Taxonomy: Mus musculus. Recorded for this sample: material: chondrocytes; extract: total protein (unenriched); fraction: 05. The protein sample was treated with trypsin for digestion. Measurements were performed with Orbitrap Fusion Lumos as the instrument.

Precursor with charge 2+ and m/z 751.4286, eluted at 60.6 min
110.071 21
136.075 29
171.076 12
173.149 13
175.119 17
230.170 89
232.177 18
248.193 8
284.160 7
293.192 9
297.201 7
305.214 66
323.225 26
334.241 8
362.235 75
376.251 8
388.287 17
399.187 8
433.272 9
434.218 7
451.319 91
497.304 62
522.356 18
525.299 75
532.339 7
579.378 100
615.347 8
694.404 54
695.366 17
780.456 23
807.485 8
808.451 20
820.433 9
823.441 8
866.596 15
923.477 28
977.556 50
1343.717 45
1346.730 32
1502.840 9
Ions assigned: 451.32 (y1), 522.36 (y2), 579.38 (y3), 694.40 (y4), 807.49 (y5), 977.56 (y7), 362.24 (b1), 525.30 (b2), 695.37 (b4), 808.45 (b5), 923.48 (b6), 334.24 (a1), 497.30 (a2), 780.46 (a5), 171.08 (int(P(ox)G)), 284.16 (int(P(ox)GL)), 399.19 (int(P(ox)GLD)), 136.08 (Imm-Y), 305.21 (intact tag)
Proposed sequence: (tmtpro)-GYP(ox)GLDGAK(tmtpro)
Certainty: 75%
Could also be: nothing close